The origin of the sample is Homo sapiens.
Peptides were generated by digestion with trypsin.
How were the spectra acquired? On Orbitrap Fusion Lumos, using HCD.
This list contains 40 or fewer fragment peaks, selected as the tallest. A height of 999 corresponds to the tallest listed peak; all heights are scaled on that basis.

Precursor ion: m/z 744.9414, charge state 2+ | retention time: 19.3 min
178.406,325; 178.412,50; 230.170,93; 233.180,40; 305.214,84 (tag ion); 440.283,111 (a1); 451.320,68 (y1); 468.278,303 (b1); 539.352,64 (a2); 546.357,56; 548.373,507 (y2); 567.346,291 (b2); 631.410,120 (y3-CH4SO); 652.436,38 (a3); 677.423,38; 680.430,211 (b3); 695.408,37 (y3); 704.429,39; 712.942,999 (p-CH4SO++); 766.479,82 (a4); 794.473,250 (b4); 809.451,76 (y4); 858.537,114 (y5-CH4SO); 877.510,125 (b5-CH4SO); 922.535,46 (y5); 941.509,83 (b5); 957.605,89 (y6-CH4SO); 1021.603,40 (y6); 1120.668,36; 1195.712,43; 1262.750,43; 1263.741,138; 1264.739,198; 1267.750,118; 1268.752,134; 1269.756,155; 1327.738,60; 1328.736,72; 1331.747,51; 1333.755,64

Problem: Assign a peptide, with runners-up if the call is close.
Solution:
- (tmtpro)-YVINM(ox)PK(tmtpro) | confident

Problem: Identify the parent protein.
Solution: Uncharacterized protein C19orf47 (C19orf47, Q8N9M1), residues 211 to 217.

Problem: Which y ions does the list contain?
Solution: y1, y2, y3, y4, y5 and y6.